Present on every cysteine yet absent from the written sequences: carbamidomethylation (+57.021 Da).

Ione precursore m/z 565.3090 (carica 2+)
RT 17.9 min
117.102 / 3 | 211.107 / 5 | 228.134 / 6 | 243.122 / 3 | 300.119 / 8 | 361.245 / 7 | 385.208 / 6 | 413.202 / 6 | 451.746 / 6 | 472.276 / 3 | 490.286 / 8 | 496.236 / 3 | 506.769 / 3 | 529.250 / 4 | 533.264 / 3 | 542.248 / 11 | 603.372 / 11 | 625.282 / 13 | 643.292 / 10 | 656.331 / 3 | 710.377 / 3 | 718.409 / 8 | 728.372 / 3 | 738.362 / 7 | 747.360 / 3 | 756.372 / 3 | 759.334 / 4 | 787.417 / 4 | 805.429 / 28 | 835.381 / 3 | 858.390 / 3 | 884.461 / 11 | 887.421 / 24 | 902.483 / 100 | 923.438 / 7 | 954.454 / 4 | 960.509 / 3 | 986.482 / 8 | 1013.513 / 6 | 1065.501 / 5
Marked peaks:
ion	m/z
y3	361.245
y4	490.286
y5	603.372
y7	805.429
y8	902.483
y8^2	451.746
b2	228.134
y4-18	472.276
y7-18	787.417
y9-17	1013.513
y9-18^2	506.769
b2-17	211.107
internal PSD	300.119
internal PSDI	413.202
internal PSDIE	542.248
internal PSDIET	643.292
Top hit: VQPSDIETLK - 99%
Chemical formula: C49H84N12O18; Mass error: +0.7 ppm; Share of listed intensity explained: 62%; Bonds covered: 5 of 9; From protein: cGMP-dependent protein kinase (PPAR00522_LOCUS3358, A0A7S0USJ8); Measured neutral mass: 1128.603 Da; Stretches of unproven order: V1-Q2, S4-D5, T8-K10

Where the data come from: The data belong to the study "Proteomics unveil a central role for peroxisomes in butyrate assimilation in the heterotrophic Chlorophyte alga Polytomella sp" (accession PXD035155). The sample derives from Polytomella sp. SAG 198.80. Recorded for this sample: strain: SAG 198.80; material: cells; medium: HBP medium with butyrate (1 gC/L); time: exponential growth phase. The proteins had been digested by trypsin. Instrument: Q Exactive HF.